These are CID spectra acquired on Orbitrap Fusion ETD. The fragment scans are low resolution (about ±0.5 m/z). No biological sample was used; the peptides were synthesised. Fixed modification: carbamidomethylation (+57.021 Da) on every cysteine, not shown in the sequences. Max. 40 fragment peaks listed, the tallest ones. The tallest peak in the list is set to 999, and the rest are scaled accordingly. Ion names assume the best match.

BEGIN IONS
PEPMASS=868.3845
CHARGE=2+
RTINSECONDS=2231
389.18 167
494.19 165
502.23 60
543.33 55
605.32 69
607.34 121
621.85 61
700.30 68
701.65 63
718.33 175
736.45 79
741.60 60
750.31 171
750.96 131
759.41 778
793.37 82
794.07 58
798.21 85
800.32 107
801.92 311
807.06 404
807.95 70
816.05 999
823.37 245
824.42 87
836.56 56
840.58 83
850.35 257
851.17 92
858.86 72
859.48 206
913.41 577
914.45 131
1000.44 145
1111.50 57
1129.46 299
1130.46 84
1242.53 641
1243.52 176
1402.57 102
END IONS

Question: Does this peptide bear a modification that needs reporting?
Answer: Modifications to report: none.

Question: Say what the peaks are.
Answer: y4+ 494.19 | y5+ 607.34 | b11++ 621.85 | y6-H2O+ 718.33 | y6+ 736.45 | b13++ 759.41 | b7+ 800.32 | b14-H2O++ 807.06 | b14++ 816.05 | y7+ 823.37 | y7+ isotope 824.42 | precursor-H2O++ 859.48 | b8+ 913.41 | b8+ isotope 914.45 | b9+ 1000.44 | b10-H2O+ 1111.50 | b10+ 1129.46 | b10+ isotope 1130.46 | b11+ 1242.53 | b11+ isotope 1243.52 | y12+ or b12+ 1402.57

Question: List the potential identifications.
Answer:
1) ADFSHNQISEICDLS, 99%

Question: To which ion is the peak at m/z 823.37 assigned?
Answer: Peak m/z 823.37 -> y7+: the last 7 residues (SEICDLS), charge 1+.

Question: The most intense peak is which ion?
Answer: The m/z 816.05 peak is b14++, meaning the first 14 residues (ADFSHNQISEICDL), charge 2+.

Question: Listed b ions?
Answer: b7, b8, b9, b10, b11, b13 and b14.

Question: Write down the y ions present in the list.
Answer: y4, y5, y6 and y7.